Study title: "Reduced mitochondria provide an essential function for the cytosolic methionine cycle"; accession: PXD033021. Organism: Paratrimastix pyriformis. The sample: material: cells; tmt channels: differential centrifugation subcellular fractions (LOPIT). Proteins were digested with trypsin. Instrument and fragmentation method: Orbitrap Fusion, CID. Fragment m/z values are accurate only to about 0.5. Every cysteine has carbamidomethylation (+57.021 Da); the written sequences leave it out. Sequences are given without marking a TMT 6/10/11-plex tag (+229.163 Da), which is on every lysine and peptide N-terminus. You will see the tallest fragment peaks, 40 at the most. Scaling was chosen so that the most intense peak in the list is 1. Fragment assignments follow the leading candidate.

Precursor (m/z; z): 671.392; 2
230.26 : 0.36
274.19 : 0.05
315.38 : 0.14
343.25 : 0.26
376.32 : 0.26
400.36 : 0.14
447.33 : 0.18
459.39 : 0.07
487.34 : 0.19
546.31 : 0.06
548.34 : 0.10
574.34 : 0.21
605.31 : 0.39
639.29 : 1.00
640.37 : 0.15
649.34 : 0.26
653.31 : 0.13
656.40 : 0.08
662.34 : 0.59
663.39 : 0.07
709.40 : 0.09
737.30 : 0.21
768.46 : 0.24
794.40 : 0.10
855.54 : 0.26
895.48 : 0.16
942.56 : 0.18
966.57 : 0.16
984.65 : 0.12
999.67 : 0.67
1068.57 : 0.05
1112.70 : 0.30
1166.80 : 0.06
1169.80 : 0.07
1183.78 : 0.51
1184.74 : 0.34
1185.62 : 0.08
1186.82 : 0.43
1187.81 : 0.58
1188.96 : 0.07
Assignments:
| m/z | ion |
|---|---|
| 376.32 | y1 +K |
| 447.33 | y2 +A |
| 548.34 | y3 +T |
| 605.31 | y4 +G |
| 768.46 | y5 +Y |
| 855.54 | y6 +S |
| 942.56 | y7 +S |
| 999.67 | y8 +G |
| 343.25 | b1 +L |
| 400.36 | b2 +G |
| 487.34 | b3 +S |
| 574.34 | b4 +S |
| 737.30 | b5 +Y |
| 794.40 | b6 +G |
| 895.48 | b7 +T |
| 966.57 | b8 +A |
| 315.38 | a1 |
| 459.39 | a3 |
| 546.31 | a4 |
| 709.40 | a5 |
| 662.34 | parent-H2O++ |
Peptide candidates:
#1 LGSSYGTAK, probability 99%
Modifications: only the fixed ones; Chemical formula: C54[13C]8H102N12[15N]2O18; Intensity explained: 50%; Backbone bonds with an ion: 8 of 8; Taxon: Paratrimastix pyriformis; Measured neutral mass: 1340.769 Da